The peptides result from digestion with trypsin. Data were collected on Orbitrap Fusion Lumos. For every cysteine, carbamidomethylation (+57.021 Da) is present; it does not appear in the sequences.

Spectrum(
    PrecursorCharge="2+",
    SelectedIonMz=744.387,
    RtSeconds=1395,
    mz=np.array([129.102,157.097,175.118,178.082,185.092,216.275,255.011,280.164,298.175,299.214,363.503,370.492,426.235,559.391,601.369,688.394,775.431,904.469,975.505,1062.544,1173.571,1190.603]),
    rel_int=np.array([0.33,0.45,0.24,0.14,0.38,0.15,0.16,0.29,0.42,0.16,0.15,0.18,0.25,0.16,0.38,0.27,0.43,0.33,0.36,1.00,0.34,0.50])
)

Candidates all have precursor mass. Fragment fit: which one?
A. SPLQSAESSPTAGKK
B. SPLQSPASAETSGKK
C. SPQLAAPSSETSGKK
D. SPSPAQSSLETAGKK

A
Tally of matched b and y ions: 10 for A, 6 for B, 3 for C and 1 for D.

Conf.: 99%
Identified fragments: 129.102: y1-H2O | 157.097: a2 | 185.092: b2 | 280.164: b3-H2O | 298.175: b3 | 426.235: b4 | 601.369: y6 | 688.394: y7 | 775.431: y8 | 904.469: y9 | 975.505: y10 | 1062.544: y11 | 1173.571: y12-NH3 | 1190.603: y12